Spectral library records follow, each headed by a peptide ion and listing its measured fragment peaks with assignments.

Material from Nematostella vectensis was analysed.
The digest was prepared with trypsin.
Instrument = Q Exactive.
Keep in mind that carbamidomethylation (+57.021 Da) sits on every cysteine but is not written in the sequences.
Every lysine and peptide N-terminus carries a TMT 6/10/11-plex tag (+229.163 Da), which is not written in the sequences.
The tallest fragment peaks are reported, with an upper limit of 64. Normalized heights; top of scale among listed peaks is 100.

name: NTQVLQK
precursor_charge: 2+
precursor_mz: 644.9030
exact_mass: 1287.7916
m/z       abundance assignment
101.071   5         immonium Q
115.086   5
133.060   21
140.047   15
158.135   5
168.065   5
173.149   6
175.118   7
176.159   11
186.152   4
187.071   6
188.159   8
204.097   6
230.113   5
230.169   100       cleaved tag
242.149   5
247.196   4
316.217   9         a1
336.704   6
344.212   32        b1
358.228   6
376.275   41        y1
386.736   9
417.265   9         a2
429.241   10
431.259   57
437.260   14
445.260   17        b2
487.306   5         y2-NH3
504.333   29        y2
507.799   11
528.296   12
543.317   13
545.323   8         a3
555.308   4         b3-H2O
570.380   4
573.318   46        b3
612.855   25
614.374   4
617.417   41        y3
622.888   9
635.896   16        precursor-H2O^2+
636.388   48        precursor-NH3^2+
672.386   42        b4
716.485   23        y4
785.469   30        b5
800.460   30
827.515   4         y5-NH3
844.542   12        y5
883.496   42
885.534   4         a6
888.013   5
901.506   60
913.527   19        b6
931.539   9
945.589   20        y6
986.596   8
996.578   10
1059.632  16
1113.651  9
1116.654  6
1130.670  20
1131.668  80
1133.680  38
//
Reliability: 0.99

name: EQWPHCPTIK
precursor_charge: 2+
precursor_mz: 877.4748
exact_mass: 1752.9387
m/z       abundance assignment
100.103   3
110.071   5         immonium H
138.054   3
140.047   15
158.135   11
168.065   5
175.119   3
176.159   13
188.159   6
207.124   3         int. PH-CO
230.169   54        cleaved tag
235.118   22        int. PH
248.180   4
298.095   5         int. HC
307.104   5
325.115   3
331.217   11        a1
338.226   4
359.211   33        b1
369.209   3
376.240   5
376.274   47        y1
395.148   10        int. PHC
459.275   15        a2
487.270   84        b2
489.358   13        y2
492.777   8         y6^2+
520.251   3
530.330   4
534.249   6         b6^2+
590.405   5         y3
624.292   4         b8-H2O^2+
629.358   4
641.341   3
645.353   51        a3
669.446   4         y4-H2O
673.348   74        b3
687.457   100       y4
706.331   7         int. PHCPTI
770.401   6         b4
847.488   43        y5
855.463   3
879.465   8         a5
907.459   20        b5
910.365   3
923.474   3
924.476   12
976.480   6
984.547   18        y6
1039.494  18        a6
1067.490  19        b6
1081.599  78        y7
1221.571  3
1265.594  3         b8
1267.679  6         y8
1350.675  4         a9
1377.726  3         y9-H2O
1378.681  7         b9
1395.735  3         y9
1524.782  3
1578.797  5
1595.815  16
1596.812  36
1735.931  5
//
Reliability: 0.99

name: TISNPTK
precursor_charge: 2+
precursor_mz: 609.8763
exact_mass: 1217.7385
m/z       abundance assignment
110.071   2
158.136   5
175.119   3
175.156   3
176.159   22
188.159   13
229.167   2
230.169   100       cleaved tag
248.180   3
259.197   3
303.222   18        a1
313.207   4
331.217   54        b1
362.205   4
376.274   43        y1
390.199   7
400.276   2
416.251   3
416.305   11        a2
417.246   6
426.290   6         b2-H2O
444.300   29        b2
459.315   2         y2-H2O
469.305   2
469.633   4
473.326   4
477.321   6         y2
487.310   2
489.265   4
503.338   3         a3
513.321   3         b3-H2O
531.294   3
531.332   23        b3
548.358   3
556.364   4         y3-H2O
570.380   11
573.374   12
574.330   2
574.374   78        y3
577.842   2
587.860   15
592.360   3
617.379   11        a4
621.309   3
627.362   10        b4-H2O
645.374   45        b4
649.297   6
671.391   5         y4-NH3
688.417   21        y4
730.409   4
742.425   4         b5
775.448   39        y5
815.487   2
843.473   7         b6
861.488   6
888.532   21        y6
971.580   2
989.580   17
1017.589  4
1025.588  3
1043.599  9
1060.620  37
1061.617  90
1200.731  19
//
Reliability: 0.99

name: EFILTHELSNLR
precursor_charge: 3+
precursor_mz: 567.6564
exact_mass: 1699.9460
m/z       abundance assignment
101.071   2
110.071   100       immonium H
112.087   2         immonium R-NH3
120.081   4         immonium F
158.092   3         y1-NH3
167.092   3
175.118   15        y1
193.108   2
195.087   2
200.139   1
202.082   4         int. SN
211.118   3         int. TH-CO
215.138   2         int. LT
221.103   2         int. TH-H2O
230.170   7         cleaved tag
239.113   9         int. TH
249.097   3         int. HE-H2O
264.172   3
267.108   7         int. HE
271.175   3         y2-NH3
288.202   2         y2
312.686   3
315.165   2         int. LSN
331.216   2         a1
359.211   11        b1
362.181   2
368.155   3         int. THE
376.275   6
385.218   2         y3-NH3
402.244   2         y3
430.285   4
476.256   3         y8-H2O^2+
477.321   2
478.286   4         a2
489.277   12        y4
506.280   33        b2
511.298   2
515.301   5
523.342   3
540.325   1
585.329   1         y5-NH3
591.368   10        a3
602.360   29        y5
619.363   39        b3
652.359   7
690.399   3
704.454   2         a4
713.392   5         y6-H2O
723.397   2
731.402   33        y6
732.447   18        b4
789.461   4
805.499   2         a5
815.483   12        b5-H2O
818.457   1
832.439   4
833.494   17        b5
868.461   22        y7
924.549   2
952.553   2
969.507   8         y8
970.562   3         b6
1082.594  2         y9
1099.596  6         b7
//
Reliability: 0.99

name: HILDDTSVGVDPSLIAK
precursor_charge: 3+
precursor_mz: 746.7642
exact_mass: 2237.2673
m/z       abundance assignment
110.071   4         immonium H
157.097   15        int. VG
159.112   5         int. SV-CO
167.081   14        int. PS-H2O
176.159   6
185.091   21        int. PS
187.107   4         int. SV
195.076   3
199.180   4
201.122   2         int. SL
213.086   5         int. DP
230.169   27        cleaved tag
244.128   3         int. SVG
270.180   2
272.123   6         int. GVD
280.164   15        int. PSL-H2O
282.107   15        int. DPS-H2O
298.175   15        int. PSL
300.118   9         int. DPS
339.233   3         a1
359.212   3
367.228   27        b1
371.191   5         int. VGVD
376.274   44        y1
383.264   4
395.191   6
411.259   3         int. PSLI
413.202   3         int. DPSL
446.309   3
447.311   100       y2
452.315   3         a2
480.312   24        b2
560.395   67        y3
593.395   19        b3
673.478   18        y4
708.421   27        b4
760.509   15        y5
823.448   44        b5
839.551   3         y6-H2O
857.562   57        y6
896.501   4         a6
906.485   24        b6-H2O
924.496   25        b6
949.490   12
957.498   4
965.523   3
972.589   13        y7
975.506   45
983.532   5         a7
993.517   54        b7-H2O
1011.526  27        b7
1017.636  3
1046.580  4
1082.600  3         a8
1092.585  14        b8-H2O
1110.592  6         b8
1116.704  4
1128.677  5         y9
1149.605  6         b9-H2O
1167.616  29        b9
1238.688  3         a10
1266.686  5         b10
1381.711  14        b11
1492.886  5
//
Reliability: 0.99